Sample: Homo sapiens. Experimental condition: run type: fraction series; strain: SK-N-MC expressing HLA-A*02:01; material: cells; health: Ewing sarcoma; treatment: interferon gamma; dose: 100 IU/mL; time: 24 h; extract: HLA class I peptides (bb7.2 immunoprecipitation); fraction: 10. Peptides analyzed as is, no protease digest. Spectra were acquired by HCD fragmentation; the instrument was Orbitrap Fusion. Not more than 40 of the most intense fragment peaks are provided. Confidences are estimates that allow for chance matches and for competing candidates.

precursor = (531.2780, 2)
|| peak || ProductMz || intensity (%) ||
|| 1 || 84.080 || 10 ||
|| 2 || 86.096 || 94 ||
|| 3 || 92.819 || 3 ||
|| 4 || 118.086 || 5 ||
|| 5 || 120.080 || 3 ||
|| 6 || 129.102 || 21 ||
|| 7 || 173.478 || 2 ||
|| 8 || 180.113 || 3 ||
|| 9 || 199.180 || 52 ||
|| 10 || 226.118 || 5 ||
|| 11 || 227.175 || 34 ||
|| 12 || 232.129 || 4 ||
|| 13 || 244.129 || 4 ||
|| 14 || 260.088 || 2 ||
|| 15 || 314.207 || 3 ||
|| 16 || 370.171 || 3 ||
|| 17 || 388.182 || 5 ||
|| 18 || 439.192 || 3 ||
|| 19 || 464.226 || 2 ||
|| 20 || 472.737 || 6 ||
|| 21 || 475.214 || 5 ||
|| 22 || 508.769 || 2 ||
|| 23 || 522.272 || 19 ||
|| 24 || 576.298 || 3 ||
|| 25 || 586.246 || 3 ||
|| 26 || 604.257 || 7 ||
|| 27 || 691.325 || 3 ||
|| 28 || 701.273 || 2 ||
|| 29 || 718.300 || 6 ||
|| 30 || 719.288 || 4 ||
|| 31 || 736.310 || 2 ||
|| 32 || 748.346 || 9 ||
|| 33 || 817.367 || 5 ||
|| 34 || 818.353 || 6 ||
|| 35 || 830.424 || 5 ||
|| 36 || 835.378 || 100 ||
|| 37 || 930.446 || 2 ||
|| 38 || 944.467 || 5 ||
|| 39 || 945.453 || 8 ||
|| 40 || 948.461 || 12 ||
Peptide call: ILSGDKSENV
Reliability: very strong
Runners-up: n/a
PTMs: none | Theoretical neutral mass: 1060.5401 Da | Share of listed intensity explained: 83% | Bond coverage: 7 of 9 | Source protein: Heat shock cognate 71 kDa protein (HSPA8, P11142) | Protein positions: 379-388 | Taxon: Homo sapiens
Labelled peaks: imm. K-NH3 = 84.080, imm. L/I = 86.096, y1 = 118.086, a2 = 199.180, b2 = 227.175, y2 = 232.129, DK internal = 244.129, SGD internal = 260.088, b3 = 314.207, SGDK internal = 388.182, b9-NH3^2 = 464.226, b9^2 = 472.737, parent-H2O^2 = 522.272, y5 = 576.298, y6 = 691.325, y7 = 748.346, y8-H2O = 817.367, y8-NH3 = 818.353, b8 = 830.424, y8 = 835.378, y9-H2O = 930.446, b9 = 944.467, y9 = 948.461